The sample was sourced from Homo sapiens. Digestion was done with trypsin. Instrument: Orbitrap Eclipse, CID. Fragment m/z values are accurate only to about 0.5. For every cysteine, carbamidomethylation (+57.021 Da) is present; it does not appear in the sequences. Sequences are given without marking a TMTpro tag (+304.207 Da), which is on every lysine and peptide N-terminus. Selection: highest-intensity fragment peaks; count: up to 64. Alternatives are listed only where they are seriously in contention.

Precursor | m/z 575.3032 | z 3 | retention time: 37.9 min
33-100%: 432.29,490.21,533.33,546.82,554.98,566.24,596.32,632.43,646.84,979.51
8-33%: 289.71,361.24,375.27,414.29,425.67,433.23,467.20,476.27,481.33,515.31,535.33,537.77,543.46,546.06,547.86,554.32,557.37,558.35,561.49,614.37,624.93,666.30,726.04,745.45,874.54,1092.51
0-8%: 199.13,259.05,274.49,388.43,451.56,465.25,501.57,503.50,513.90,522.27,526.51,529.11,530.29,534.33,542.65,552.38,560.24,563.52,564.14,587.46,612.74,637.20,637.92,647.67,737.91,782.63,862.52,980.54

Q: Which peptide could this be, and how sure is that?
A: QQCEELVTGTVR
Probability: 0.99

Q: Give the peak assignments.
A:
* 361.24 = b3++
* 375.27 = y3+
* 414.29 = y4-H2O+
* 432.29 = y4+
* 490.21 = b5++
* 515.31 = y5-H2O+
* 533.33 = y5+
* 534.33 = y5+ M+1
* 537.77 = b6-H2O++
* 546.82 = b6++
* 561.49 = b2+
* 587.46 = b7-H2O++
* 596.32 = b7++
* 614.37 = y6-H2O+
* 632.43 = y6+
* 666.30 = b9-H2O++
* 726.04 = b10++
* 745.45 = y7+
* 874.54 = y8+
* 979.51 = b5+
* 980.54 = b5+ M+1
* 1092.51 = b6+

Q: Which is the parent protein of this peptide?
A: Sorting nexin-4 (SNX4, O95219), residues 340 to 351.

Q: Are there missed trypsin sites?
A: No missed cleavages.

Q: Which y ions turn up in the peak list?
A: y3, y4, y5, y6, y7 and y8.